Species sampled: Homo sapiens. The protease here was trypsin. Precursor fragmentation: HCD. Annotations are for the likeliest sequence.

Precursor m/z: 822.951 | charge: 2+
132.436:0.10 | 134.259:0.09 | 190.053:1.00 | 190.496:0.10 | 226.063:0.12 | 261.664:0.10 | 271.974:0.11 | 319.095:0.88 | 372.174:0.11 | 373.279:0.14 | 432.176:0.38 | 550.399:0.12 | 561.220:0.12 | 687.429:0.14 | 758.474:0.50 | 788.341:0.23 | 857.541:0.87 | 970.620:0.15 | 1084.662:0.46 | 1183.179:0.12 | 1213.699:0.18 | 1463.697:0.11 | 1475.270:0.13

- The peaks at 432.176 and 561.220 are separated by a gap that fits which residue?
  The step is 129.044; glutamate (E) has residue mass 129.043 and matches it.

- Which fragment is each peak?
  y3 +LLK 373.28, y6 +NSL 687.43, y7 +A 758.47, y8 +V 857.54, y9 +I 970.62, y10 +N 1084.66, y11 +E 1213.70, b1 +(+42.01)-M(+15.99) 190.05, b2 +E 319.10, b3 +L 432.18, b4 +E 561.22, b6 +NI 788.34, int ELE 372.17

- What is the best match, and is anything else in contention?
  1. (+42.01)-M(+15.99)ELENIVANSLLLK (prob. 99%)